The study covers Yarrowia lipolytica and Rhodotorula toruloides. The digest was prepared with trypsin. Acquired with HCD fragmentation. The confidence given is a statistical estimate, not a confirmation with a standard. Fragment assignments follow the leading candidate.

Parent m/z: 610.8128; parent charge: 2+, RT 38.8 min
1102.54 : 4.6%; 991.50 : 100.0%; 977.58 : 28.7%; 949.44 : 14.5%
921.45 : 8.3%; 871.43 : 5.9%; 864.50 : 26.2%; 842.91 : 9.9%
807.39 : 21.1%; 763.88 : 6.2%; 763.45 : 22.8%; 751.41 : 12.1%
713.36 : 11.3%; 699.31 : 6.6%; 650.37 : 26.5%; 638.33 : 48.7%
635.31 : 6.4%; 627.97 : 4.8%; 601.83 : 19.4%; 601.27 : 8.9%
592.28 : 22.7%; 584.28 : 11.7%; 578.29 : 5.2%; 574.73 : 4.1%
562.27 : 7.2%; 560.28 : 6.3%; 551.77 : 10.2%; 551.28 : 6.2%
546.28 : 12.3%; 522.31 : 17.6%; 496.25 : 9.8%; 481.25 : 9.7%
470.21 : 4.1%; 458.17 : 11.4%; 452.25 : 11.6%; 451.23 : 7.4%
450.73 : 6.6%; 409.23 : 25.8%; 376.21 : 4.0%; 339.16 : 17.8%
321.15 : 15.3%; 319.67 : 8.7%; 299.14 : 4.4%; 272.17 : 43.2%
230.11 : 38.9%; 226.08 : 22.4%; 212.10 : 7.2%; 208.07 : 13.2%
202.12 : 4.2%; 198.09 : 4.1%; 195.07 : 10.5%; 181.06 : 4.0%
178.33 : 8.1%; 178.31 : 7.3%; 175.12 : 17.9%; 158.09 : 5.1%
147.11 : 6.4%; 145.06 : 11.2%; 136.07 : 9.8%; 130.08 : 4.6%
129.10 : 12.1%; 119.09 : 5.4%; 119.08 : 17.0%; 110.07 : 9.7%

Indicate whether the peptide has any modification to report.
Yes, the peptide is modified: N-ethylmaleimide on C3.

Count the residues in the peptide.
The peptide is 9 residues long.

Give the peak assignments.
m/z 175.12: y1
m/z 272.17: y2
m/z 409.23: y3
m/z 522.31: y4
m/z 650.37: y5
m/z 763.45: y6
m/z 991.50: y7
m/z 496.25: y7 2+
m/z 560.28: y8 2+
m/z 230.11: b2
m/z 458.17: b3
m/z 699.31: b5
m/z 949.44: b7
m/z 158.09: y1-NH3
m/z 1102.54: y8-NH3
m/z 551.77: y8-NH3 2+
m/z 212.10: b2-H2O
m/z 202.12: a2
m/z 921.45: a7
m/z 110.07: imm(H)

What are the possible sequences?
TQC[+125.0477]LQLHPR
ID confidence: secure

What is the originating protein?
General negative regulator of transcription subunit 1 (Rt10032_c17g5878, A0A511KNE0, Rhodotorula toruloides), residues 1264 to 1272; the same sequence is also encoded elsewhere (other genes: 2).

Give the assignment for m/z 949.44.
The peak at m/z 949.44 is b7: the first 7 residues (TQCLQLH), charge 1+.